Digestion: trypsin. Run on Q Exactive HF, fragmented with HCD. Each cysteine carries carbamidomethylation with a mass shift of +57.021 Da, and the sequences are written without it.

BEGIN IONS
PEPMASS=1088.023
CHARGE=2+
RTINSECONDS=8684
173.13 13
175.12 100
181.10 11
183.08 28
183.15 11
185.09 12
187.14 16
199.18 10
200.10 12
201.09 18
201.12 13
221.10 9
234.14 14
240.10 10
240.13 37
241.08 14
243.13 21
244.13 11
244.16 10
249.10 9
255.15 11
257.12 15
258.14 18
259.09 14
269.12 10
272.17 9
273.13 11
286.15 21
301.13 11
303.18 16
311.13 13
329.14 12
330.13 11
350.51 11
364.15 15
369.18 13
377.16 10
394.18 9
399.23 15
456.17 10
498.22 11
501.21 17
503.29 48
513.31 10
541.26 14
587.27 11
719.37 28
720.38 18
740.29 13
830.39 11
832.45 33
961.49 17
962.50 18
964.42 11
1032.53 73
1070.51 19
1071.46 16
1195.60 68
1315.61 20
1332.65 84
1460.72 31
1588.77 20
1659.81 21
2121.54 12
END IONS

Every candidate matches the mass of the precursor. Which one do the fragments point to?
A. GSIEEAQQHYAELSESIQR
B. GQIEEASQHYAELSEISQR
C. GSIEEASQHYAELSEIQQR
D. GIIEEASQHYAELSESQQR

Option A, GSIEEAQQHYAELSESIQR.

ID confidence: 99%
Fragment ions:
internal-SI-CO	173.13
y1	175.12
internal-EA-H2O	183.08
internal-AQ	200.10
internal-EA	201.09
internal-SI	201.12
b3-H2O	240.13
internal-EE-H2O	241.08
internal-IE	243.13
internal-QQ	257.12
b3	258.14
internal-EE	259.09
internal-HY-CO	273.13
y2-NH3	286.15
internal-HY	301.13
y2	303.18
internal-EAQ-H2O	311.13
internal-EAQ	329.14
internal-EEA	330.13
internal-YAE	364.15
b4-H2O	369.18
internal-QQH	394.18
y3-NH3	399.23
b5-H2O	498.22
internal-HYAE	501.21
y4	503.29
b6	587.27
y6	719.37
y7	832.45
y8	961.49
y8 M+1	962.50
y9	1032.53
y10	1195.60
y11	1332.65
y12	1460.72
y13	1588.77
y14	1659.81